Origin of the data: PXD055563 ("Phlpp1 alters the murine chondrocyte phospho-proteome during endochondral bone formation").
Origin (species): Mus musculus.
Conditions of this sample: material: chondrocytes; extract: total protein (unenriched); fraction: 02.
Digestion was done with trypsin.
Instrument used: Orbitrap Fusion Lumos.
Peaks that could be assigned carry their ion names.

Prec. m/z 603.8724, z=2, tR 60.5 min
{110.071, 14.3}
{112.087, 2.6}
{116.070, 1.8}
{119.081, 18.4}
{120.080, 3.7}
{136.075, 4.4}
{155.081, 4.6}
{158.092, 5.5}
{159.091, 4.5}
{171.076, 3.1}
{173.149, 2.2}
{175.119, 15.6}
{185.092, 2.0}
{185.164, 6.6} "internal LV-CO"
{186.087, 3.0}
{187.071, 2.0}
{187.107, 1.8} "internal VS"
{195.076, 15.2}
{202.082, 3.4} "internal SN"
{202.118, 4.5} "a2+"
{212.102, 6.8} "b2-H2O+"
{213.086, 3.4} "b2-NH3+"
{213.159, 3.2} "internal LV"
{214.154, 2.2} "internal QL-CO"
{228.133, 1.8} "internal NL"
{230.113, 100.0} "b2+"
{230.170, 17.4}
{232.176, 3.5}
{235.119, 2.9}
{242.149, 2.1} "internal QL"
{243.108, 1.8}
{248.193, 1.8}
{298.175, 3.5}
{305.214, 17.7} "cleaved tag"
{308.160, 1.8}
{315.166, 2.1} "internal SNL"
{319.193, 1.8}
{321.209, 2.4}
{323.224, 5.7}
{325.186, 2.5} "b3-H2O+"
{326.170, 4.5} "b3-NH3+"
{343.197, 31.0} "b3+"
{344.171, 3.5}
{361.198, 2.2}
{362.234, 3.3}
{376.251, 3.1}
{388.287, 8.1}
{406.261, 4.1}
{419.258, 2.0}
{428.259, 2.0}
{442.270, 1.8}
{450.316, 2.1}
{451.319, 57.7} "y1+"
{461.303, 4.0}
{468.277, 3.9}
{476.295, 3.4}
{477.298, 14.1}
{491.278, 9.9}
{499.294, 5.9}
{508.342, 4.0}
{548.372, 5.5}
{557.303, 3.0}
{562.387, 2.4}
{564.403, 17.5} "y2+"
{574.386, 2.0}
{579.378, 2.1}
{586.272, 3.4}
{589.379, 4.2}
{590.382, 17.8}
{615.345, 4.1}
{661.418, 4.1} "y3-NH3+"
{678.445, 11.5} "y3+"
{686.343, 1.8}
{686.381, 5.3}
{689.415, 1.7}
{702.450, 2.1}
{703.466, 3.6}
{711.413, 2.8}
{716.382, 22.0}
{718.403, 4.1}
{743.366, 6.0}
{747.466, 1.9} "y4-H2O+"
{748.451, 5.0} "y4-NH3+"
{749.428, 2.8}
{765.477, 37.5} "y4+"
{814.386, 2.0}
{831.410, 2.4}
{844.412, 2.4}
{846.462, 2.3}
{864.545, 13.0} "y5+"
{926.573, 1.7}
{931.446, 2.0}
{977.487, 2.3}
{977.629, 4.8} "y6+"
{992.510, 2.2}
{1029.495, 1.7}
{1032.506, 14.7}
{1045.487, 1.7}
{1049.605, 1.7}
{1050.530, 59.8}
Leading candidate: TQLVSNLK[TMTpro] (99%)
Precursor error: -0.1 ppm | Backbone bonds with an ion: 6 of 7 | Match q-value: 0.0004 | Neutral mass: 1205.730 Da | Residues the ladder does not order: T1-Q2